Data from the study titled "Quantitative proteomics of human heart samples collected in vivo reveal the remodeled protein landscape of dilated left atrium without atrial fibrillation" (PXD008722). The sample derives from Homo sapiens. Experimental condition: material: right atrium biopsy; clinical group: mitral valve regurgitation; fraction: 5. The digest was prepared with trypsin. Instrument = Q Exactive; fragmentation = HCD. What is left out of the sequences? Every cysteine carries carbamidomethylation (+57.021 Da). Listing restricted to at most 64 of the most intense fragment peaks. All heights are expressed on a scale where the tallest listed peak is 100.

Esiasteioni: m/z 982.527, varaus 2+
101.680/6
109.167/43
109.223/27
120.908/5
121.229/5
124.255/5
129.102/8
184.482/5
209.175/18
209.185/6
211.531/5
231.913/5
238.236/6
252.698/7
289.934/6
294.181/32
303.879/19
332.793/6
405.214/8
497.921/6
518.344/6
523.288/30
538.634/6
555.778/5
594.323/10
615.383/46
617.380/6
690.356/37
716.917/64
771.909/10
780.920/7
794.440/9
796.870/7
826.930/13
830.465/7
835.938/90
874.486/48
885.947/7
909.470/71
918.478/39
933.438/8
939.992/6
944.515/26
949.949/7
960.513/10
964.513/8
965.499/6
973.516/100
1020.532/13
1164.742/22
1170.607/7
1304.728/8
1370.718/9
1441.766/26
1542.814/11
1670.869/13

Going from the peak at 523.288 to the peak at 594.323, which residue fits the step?
The gap comes to 71.035. The residue that fits is alanine (A), residue mass 71.037.

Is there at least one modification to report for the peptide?
No, none.

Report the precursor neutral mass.
Taking the proton mass 1.00728 off the m/z and then multiplying by 2 gives 1963.039 Da.

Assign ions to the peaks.
129.102 y1-18 | 294.181 y2 | 405.214 y3-17 | 523.288 y4 | 594.323 y5 | 716.917 y12(2+) | 771.909 b14(2+) | 794.440 y7 | 826.930 b15-18(2+) | 835.938 b15(2+) | 874.486 y15(2+) | 909.470 b16(2+) | 944.515 b8 | 973.516 p-18(2+) | 1020.532 y9 | 1170.607 b10 | 1304.728 y11 | 1370.718 b12 | 1441.766 b13 | 1542.814 b14 | 1670.869 b15

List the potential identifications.
  SELSDKKRPETVATQFK 99%

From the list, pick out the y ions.
y2, y4, y5, y7, y9, y11, y12 and y15.

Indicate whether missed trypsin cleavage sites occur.
Missed cleavages: 2; C-terminal to K6 and K7.

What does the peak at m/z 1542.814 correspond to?
What appears at m/z 1542.814 is b14, namely the first 14 residues (SELSDKKRPETVAT), charge 1+.

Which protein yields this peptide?
Unconventional myosin-Ic (MYO1C, O00159), residues 589 to 605.